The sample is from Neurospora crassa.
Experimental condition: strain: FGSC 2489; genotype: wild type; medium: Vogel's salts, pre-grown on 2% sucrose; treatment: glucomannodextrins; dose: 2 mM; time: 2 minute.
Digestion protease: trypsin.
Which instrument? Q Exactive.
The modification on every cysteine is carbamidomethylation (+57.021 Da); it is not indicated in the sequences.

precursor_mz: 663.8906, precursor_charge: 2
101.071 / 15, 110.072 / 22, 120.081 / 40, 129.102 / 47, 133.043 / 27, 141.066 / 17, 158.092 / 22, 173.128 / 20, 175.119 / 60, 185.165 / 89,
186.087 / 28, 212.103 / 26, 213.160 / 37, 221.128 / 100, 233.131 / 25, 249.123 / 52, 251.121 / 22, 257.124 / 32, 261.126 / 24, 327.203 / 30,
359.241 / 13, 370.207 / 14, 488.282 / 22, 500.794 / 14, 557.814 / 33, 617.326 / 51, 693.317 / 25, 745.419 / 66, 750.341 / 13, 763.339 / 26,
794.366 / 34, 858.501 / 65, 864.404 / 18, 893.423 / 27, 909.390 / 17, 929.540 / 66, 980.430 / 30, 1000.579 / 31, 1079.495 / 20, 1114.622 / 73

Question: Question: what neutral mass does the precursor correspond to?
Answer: 1325.767 Da [(m/z − 1.00728) × 2].

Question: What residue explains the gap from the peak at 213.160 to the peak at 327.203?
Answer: The match is asparagine (N): gap 114.043, residue mass 114.043.

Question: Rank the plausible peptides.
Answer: {"LVNAALKEEIAR": "almost certain, 99%"}

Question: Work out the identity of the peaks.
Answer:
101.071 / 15 ?, 110.072 / 22 ?, 120.081 / 40 ?, 129.102 / 47 ?, 133.043 / 27 ?, 141.066 / 17 ?, 158.092 / 22 y1-17, 173.128 / 20 ?, 175.119 / 60 y1, 185.165 / 89 a2,
186.087 / 28 int NA, 212.103 / 26 ?, 213.160 / 37 b2, 221.128 / 100 ?, 233.131 / 25 ?, 249.123 / 52 ?, 251.121 / 22 ?, 257.124 / 32 int NAA, 261.126 / 24 ?, 327.203 / 30 b3,
359.241 / 13 y3, 370.207 / 14 int NAAL, 488.282 / 22 y4, 500.794 / 14 y9(2+), 557.814 / 33 y10(2+), 617.326 / 51 y5, 693.317 / 25 ?, 745.419 / 66 y6, 750.341 / 13 ?, 763.339 / 26 ?,
794.366 / 34 ?, 858.501 / 65 y7, 864.404 / 18 ?, 893.423 / 27 ?, 909.390 / 17 ?, 929.540 / 66 y8, 980.430 / 30 ?, 1000.579 / 31 y9, 1079.495 / 20 ?, 1114.622 / 73 y10

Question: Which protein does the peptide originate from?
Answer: Bola-like protein (NCU06107, Q7S5I0), residues 60 to 71.

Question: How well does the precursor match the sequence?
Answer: Since the calculated m/z is 663.8906, the error works out to 0.0 ppm.

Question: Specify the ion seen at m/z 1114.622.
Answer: m/z 1114.622 corresponds to y10, i.e. the last 10 residues (NAALKEEIAR), charge 1+.